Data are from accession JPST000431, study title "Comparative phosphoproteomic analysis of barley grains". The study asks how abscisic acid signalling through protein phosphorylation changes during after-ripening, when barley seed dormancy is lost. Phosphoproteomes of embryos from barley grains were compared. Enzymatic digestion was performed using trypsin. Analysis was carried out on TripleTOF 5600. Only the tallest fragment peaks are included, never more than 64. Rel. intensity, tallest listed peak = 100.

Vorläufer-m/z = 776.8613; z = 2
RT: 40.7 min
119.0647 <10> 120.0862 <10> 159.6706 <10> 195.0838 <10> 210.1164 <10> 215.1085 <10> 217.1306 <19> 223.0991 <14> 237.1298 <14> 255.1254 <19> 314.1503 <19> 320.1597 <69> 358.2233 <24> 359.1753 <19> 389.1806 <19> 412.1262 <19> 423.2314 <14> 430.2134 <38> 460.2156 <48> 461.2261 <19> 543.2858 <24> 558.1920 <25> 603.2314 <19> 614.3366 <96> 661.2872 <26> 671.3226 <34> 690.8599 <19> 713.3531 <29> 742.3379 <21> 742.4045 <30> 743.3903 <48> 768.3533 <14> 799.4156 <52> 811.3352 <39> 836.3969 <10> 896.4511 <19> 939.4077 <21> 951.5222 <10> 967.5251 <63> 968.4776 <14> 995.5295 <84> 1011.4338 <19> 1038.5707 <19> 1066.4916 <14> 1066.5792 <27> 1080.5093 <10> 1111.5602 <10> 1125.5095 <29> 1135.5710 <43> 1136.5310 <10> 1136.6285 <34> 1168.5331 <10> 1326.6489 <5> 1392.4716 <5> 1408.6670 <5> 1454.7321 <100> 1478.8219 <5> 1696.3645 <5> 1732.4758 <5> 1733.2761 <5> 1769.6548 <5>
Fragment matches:
* 320.16 = y3
* 389.18 = y4-98
* 412.13 = S[Phospho]PF internal
* 460.22 = y5-98
* 543.29 = b5
* 558.19 = y5
* 614.34 = b6
* 713.35 = y8-98
* 768.35 = p-17^2
* 799.42 = b9
* 811.34 = y8
* 896.45 = b10
* 939.41 = y10
* 995.53 = b11
* 1038.57 = a12
* 1066.58 = b12
* 1135.57 = b13-98
ID: RSDALAGAGPVAS[Phospho]PFG, probability 0.99
Modifications: phosphorylation on S13
Chemical formula: C64H102N19O24P
Precursor neutral mass: 1551.708 Da